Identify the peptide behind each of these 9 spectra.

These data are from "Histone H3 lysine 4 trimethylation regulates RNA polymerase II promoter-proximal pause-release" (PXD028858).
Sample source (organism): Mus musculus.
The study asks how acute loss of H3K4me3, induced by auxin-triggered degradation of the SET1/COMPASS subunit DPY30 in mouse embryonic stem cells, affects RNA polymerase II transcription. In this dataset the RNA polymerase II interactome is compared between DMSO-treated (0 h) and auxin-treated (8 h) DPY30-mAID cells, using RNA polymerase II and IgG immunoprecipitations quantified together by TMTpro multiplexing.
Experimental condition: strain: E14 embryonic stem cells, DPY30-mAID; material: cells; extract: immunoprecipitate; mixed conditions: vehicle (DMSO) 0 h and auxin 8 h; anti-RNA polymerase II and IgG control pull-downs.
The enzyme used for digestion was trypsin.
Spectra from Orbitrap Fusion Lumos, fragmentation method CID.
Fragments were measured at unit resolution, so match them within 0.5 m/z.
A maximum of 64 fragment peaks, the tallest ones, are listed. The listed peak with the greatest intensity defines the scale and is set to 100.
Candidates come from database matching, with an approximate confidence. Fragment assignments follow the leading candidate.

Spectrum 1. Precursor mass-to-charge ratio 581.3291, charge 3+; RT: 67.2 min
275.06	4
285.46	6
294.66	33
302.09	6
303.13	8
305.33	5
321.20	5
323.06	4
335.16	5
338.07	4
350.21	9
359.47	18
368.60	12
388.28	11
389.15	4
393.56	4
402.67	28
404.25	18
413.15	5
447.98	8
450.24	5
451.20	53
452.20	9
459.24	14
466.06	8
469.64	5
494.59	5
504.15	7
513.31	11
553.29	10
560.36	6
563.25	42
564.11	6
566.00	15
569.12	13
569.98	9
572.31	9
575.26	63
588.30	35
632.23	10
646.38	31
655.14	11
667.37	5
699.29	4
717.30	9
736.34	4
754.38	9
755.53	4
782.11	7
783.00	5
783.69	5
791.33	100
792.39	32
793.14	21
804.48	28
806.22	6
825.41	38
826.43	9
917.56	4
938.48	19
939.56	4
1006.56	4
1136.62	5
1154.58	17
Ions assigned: 294.66: y2++, 359.47: y7+++ or y3++, 402.67: y4++, 404.25: b5-H2O++, 413.15: b5++, 450.24: y5-H2O++, 451.20: y1, 459.24: y5++, 469.64: b6++, 513.31: b7++, 575.26: prec-H2O+++, 588.30: y2, 667.37: b3, 699.29: y3-H2O, 717.30: y3, 736.34: b4-H2O, 754.38: b4, 755.53: b4 M+1, 804.48: y4, 825.41: b5, 826.43: b5 M+1, 917.56: y5, 938.48: b6, 939.56: b6 M+1, 1136.62: b8-H2O, 1154.58: b8
Rank 1: (+304.21)-FNTSAISEHK(+304.21)
Posterior probability: 0.99
Monoisotopic mass: 1740.9656 Da; Precursor error: -0.1 ppm; Backbone bonds with an ion: 7 of 9; From protein: Putative RNA polymerase II subunit B1 CTD phosphatase Rpap2 (Rpap2, Q8VC34)

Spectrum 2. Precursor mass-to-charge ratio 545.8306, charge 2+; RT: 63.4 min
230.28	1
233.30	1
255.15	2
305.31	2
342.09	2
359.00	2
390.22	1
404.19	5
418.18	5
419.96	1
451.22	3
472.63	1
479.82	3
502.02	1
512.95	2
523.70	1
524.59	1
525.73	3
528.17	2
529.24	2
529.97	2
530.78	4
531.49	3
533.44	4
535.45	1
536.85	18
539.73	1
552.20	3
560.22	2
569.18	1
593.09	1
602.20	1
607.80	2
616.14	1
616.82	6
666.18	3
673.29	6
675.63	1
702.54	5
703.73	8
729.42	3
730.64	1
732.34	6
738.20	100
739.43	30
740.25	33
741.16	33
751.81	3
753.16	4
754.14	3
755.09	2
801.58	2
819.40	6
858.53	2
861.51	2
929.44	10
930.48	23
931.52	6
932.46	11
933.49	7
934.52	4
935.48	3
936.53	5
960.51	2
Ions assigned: 255.15: y2-NH3, 342.09: y3-NH3, 359.00: y3, 418.18: b1, 531.49: b2, 536.85: prec-H2O++, 560.22: y6, 673.29: y7, 732.34: b5, 819.40: b6
Rank 1: (+304.21)-LLSGGSPR
Posterior probability: 0.90
Monoisotopic mass: 1089.6467 Da; Precursor error: -0.0 ppm; Backbone bonds with an ion: 4 of 7; From protein: Sfrs11 protein (Sfrs11, Q5XJE4)

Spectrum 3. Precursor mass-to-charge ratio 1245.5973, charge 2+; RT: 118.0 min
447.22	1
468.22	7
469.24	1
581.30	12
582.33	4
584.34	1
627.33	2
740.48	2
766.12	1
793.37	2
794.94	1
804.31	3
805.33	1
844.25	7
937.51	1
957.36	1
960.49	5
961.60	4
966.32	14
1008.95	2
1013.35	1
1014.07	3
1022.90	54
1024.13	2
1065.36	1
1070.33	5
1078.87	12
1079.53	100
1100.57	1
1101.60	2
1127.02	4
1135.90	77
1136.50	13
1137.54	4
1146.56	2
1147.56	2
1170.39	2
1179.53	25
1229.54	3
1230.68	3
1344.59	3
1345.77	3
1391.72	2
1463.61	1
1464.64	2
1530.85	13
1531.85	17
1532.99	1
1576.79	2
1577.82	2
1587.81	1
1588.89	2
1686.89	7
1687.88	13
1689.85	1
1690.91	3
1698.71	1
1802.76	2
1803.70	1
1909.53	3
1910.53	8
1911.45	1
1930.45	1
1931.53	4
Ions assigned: 447.22: y4, 468.22: b1, 469.24: b1 M+1, 581.30: b2, 582.33: b2 M+1, 793.37: b4, 804.31: y7, 805.33: y7 M+1, 937.51: b6, 960.49: y9, 961.60: y9 M+1, 1100.57: b7, 1229.54: b8, 1230.68: b8 M+1, 1344.59: b9, 1530.85: b10, 1686.89: b12
Rank 1: (+304.21)-YLPDGSYEDWGVDELIISD
Posterior probability: 0.90
Monoisotopic mass: 2489.1811 Da; Precursor error: -0.4 ppm; Backbone bonds with an ion: 10 of 18; From protein: DNA-directed RNA polymerases I, II, and III subunit RPABC2 (Polr2f, P61219)

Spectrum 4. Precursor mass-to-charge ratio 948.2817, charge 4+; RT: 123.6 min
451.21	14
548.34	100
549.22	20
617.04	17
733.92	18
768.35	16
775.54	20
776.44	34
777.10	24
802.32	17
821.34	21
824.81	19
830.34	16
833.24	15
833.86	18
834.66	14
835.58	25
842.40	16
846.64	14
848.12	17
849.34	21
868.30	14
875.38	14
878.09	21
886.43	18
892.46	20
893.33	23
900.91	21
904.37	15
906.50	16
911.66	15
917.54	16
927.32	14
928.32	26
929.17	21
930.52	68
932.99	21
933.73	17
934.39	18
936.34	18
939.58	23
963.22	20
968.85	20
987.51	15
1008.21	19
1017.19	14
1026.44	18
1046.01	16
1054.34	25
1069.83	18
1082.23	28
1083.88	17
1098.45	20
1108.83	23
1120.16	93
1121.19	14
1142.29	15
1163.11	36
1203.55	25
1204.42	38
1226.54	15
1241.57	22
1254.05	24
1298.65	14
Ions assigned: 451.21: y1, 548.34: y2, 549.22: y2 M+1, 776.44: y4, 777.10: y12++, 933.73: y15++, 963.22: b14++, 1163.11: b18++, 1241.57: y20++ or b20++
Rank 1: (+304.21)-IEGLTDEFVNLEFLSLISVGLFSVSDLPK(+304.21)
Posterior probability: 0.90
Monoisotopic mass: 3789.0989 Da; Precursor error: -0.3 ppm; Backbone bonds with an ion: 6 of 28; From protein: Acidic leucine-rich nuclear phosphoprotein 32 family member B (Anp32b, Q9EST5)

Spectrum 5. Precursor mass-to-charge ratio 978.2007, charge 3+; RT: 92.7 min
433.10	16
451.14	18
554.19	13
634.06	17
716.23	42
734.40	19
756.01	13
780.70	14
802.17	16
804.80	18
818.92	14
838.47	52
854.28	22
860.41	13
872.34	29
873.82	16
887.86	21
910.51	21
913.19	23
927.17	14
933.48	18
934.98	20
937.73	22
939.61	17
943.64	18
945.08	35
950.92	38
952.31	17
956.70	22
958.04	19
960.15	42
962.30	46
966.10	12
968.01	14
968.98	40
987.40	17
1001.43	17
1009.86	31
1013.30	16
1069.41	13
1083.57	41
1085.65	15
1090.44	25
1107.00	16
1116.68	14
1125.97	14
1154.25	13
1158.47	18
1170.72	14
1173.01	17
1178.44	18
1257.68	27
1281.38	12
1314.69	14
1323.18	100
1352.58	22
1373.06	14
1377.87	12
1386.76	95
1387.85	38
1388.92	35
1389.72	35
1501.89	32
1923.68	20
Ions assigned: 554.19: b5++, 838.47: b10++, 945.08: b12++, 962.30: y17++, 1009.86: b4, 1116.68: b15++, 1257.68: y11 or y20++, 1323.18: b19++, 1501.89: y13
Rank 1: (+304.21)-NGTK(+304.21)PPLDEDVNLETIANDLR
Posterior probability: 0.99
Monoisotopic mass: 2931.5799 Da; Precursor error: +0.1 ppm; Backbone bonds with an ion: 7 of 20; From protein: Nuclear valosin-containing protein-like (Nvl, Q9DBY8)

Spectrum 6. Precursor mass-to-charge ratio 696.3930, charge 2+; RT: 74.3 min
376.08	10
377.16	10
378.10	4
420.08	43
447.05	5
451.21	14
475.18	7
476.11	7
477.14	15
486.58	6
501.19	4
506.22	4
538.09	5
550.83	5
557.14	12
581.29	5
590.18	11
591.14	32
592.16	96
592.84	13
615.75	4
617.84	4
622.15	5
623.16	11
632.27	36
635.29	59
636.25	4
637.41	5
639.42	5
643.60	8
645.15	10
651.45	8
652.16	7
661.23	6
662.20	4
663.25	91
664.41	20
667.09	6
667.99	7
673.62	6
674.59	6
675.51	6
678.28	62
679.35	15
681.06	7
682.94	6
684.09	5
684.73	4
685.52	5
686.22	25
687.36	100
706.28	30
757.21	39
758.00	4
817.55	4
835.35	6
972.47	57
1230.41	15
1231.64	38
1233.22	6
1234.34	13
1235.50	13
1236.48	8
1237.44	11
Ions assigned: 420.08: b1, 451.21: y1, 538.09: y2, 557.14: b2, 635.29: y3, 636.25: y3 M+1, 686.22: b3, 687.36: prec-H2O++, 706.28: y4, 757.21: b4, 835.35: y5, 972.47: y6
Rank 1: (+304.21)-DHEAPSK(+304.21)
Posterior probability: 0.99
Monoisotopic mass: 1390.7702 Da; Precursor error: +0.9 ppm; Backbone bonds with an ion: 6 of 6; From protein: Cell growth-regulating nucleolar protein (Lyar, Q08288)

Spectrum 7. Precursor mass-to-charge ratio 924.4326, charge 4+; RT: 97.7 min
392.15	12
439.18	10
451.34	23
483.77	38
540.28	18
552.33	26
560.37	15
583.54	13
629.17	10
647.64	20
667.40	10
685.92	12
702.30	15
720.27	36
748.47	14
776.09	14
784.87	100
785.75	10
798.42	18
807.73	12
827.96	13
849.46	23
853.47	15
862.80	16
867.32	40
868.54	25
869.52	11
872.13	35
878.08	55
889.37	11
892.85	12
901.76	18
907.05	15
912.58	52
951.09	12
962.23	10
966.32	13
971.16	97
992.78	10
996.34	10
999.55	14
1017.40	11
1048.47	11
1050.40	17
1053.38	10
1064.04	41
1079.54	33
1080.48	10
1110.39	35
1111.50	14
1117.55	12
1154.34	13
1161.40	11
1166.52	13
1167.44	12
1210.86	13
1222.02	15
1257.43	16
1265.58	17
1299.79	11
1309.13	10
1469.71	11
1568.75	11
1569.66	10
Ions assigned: 392.15: b1, 483.77: b7++, 560.37: b3, 629.17: y11++, 685.92: y12++, 720.27: y6, 748.47: b5, 784.87: y14++, 849.46: y15++, 867.32: y7, 872.13: b14++, 878.08: y16++, 971.16: b16++, 996.34: y8, 999.55: b17++, 1050.40: y19++, 1053.38: y9, 1064.04: b18++, 1079.54: b8, 1080.48: b8 M+1, 1110.39: y10, 1111.50: y10 M+1, 1166.52: b9, 1167.44: b9 M+1, 1222.02: y22++, 1257.43: y11
Rank 1: (+304.21)-SPASTFALSSQDVM(+15.99)VVGEPTLM(+15.99)GGEFGDEDER
Posterior probability: 0.99
Monoisotopic mass: 3693.6987 Da; Precursor error: +0.7 ppm; Backbone bonds with an ion: 19 of 31; From protein: LIM domain binding 1 (Ldb1, D3Z1C5)

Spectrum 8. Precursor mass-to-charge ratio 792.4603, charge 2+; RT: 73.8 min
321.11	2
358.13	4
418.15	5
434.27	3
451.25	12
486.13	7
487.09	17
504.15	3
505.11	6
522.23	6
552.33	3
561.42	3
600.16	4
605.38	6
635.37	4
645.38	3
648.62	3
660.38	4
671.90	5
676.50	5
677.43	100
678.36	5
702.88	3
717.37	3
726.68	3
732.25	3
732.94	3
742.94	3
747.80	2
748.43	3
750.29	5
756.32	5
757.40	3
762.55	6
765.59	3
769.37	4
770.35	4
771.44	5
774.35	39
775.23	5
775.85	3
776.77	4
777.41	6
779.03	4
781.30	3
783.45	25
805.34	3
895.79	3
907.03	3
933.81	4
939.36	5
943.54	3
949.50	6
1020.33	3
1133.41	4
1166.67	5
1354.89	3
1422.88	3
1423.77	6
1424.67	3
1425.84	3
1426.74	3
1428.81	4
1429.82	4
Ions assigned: 418.15: b1, 434.27: y1-NH3, 451.25: y1, 635.37: y3, 750.29: y4, 777.41: b4, 783.45: prec-H2O++, 949.50: b6, 1020.33: b7, 1133.41: b8, 1166.67: y8
Rank 1: (+304.21)-LTEEGDALK(+304.21)
Posterior probability: 0.90
Monoisotopic mass: 1582.9063 Da; Precursor error: -0.2 ppm; Backbone bonds with an ion: 6 of 8; From protein: A-kinase anchor protein 12 (Akap12, Q9WTQ5)

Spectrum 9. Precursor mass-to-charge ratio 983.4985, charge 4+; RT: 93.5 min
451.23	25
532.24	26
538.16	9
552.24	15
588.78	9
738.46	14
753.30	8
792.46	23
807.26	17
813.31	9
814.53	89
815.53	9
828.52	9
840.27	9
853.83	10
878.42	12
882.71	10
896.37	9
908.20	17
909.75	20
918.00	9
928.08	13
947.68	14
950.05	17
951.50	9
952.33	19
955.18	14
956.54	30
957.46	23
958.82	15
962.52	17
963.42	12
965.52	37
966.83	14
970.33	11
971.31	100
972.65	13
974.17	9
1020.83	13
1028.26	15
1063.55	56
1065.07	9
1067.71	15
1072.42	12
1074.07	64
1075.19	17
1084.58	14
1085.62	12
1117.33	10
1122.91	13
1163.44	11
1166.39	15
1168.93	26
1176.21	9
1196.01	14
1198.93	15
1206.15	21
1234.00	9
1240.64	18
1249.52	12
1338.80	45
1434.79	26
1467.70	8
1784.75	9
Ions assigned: 451.23: y1, 792.46: y4, 814.53: b5, 815.53: b5 M+1, 1063.55: y7, 1065.07: y17-H2O++, 1067.71: b8, 1074.07: y17++, 1163.44: b20++, 1196.01: y19++, 1338.80: y22++, 1434.79: b25++
Rank 1: (+304.21)-DLPAIPGVTSPTSDEPPM(+15.99)QASQSQLPSSPEDK(+304.21)
Posterior probability: 0.90
Monoisotopic mass: 3929.9701 Da; Precursor error: -1.3 ppm; Backbone bonds with an ion: 9 of 31; From protein: Eukaryotic translation initiation factor 4E-binding protein 1 (Eif4ebp1, Q60876)